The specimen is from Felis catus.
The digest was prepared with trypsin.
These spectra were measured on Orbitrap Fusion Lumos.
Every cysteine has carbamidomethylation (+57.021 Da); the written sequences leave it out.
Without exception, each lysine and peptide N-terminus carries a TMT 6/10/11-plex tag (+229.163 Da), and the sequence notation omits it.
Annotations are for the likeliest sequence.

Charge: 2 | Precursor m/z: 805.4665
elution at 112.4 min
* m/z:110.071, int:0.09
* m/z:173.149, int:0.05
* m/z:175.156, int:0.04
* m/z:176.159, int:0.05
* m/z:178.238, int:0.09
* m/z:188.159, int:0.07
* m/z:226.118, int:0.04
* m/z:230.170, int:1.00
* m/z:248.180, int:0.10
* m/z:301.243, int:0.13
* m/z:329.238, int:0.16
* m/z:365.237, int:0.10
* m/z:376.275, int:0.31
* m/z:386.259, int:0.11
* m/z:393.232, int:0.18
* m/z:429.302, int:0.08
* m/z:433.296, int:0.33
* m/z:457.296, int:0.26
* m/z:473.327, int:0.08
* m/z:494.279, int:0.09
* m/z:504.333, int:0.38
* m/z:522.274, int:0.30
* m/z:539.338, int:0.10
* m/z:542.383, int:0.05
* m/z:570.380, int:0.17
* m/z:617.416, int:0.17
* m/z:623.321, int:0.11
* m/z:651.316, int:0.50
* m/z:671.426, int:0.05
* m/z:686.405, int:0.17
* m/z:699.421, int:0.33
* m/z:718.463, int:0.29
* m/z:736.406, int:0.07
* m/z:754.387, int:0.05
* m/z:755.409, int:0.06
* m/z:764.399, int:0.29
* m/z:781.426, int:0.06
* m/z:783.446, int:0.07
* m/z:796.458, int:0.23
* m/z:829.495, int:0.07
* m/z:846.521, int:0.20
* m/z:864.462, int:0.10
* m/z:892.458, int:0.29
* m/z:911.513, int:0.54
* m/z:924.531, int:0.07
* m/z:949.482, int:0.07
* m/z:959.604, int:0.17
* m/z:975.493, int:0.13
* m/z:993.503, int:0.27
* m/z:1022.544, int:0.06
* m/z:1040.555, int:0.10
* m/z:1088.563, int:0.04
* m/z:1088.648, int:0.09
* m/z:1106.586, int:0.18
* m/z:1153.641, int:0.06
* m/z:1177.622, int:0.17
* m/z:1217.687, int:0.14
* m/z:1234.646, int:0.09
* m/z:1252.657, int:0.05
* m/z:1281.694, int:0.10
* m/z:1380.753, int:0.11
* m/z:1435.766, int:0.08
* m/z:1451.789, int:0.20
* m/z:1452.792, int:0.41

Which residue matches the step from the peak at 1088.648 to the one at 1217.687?
Delta = 129.039; match: glutamate (E) (residue mass 129.043).

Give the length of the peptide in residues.
10 residues.

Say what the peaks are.
* 230.170 = intact tag
* 365.237 = a1+
* 376.275 = y1+
* 393.232 = b1+
* 433.296 = y2+
* 494.279 = a2+
* 504.333 = y3+
* 522.274 = b2+
* 617.416 = y4+
* 623.321 = a3+
* 651.316 = b3+
* 718.463 = y5+
* 736.406 = a4+
* 764.399 = b4+
* 796.458 = precursor-H2O++
* 829.495 = y6-NH3+
* 846.521 = y6+
* 864.462 = a5+
* 892.458 = b5+
* 959.604 = y7+
* 975.493 = b6-H2O+
* 993.503 = b6+
* 1088.648 = y8+
* 1106.586 = b7+
* 1177.622 = b8+
* 1217.687 = y9+
* 1234.646 = b9+

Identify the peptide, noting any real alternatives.
YEELQTLAGK (confidence 99%)

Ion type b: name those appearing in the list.
b1, b2, b3, b4, b5, b6, b7, b8 and b9.